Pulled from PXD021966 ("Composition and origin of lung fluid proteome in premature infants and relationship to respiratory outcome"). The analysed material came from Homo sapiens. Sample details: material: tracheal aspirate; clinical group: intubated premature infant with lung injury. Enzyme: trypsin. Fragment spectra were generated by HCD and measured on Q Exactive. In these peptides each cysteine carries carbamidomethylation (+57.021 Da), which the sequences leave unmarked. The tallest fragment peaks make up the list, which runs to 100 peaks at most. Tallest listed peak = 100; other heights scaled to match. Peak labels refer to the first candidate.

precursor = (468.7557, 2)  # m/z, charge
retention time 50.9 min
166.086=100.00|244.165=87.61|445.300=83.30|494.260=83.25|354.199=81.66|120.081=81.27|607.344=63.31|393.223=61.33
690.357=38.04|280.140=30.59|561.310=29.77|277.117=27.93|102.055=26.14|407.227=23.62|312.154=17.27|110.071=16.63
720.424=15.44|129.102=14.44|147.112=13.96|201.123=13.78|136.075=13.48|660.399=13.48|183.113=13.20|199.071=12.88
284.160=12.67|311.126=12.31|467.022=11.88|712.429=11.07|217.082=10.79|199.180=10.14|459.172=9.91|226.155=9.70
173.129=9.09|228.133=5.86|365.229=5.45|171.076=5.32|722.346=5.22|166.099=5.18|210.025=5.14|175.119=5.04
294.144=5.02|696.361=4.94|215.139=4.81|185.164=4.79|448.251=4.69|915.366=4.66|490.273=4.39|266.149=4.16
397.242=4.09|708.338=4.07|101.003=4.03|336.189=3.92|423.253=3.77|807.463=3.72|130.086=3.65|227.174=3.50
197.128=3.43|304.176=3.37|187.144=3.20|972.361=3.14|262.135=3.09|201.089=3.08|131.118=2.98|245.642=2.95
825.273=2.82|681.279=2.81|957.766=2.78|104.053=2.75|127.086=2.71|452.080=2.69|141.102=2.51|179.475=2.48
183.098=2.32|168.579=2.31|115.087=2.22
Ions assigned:
244.17  y2
494.26  y4
607.34  y5
102.06  a1
407.23  y3
312.15  b3-18
720.42  y6
129.10  y1-18
147.11  y1
136.08  imm Y
199.07  b2-18
217.08  b2
226.16  y2-18
807.46  y7
130.09  y1-17
304.18  y5^2+
Rank 1: ESILSYPK - 99%
PTMs: none; Formula: C43H69N9O14; Calculated mass: 935.4964 Da; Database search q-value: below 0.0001; Protein: Plasma protease C1 inhibitor (SERPING1, P05155); Protein positions: 194-201; Taxon: Homo sapiens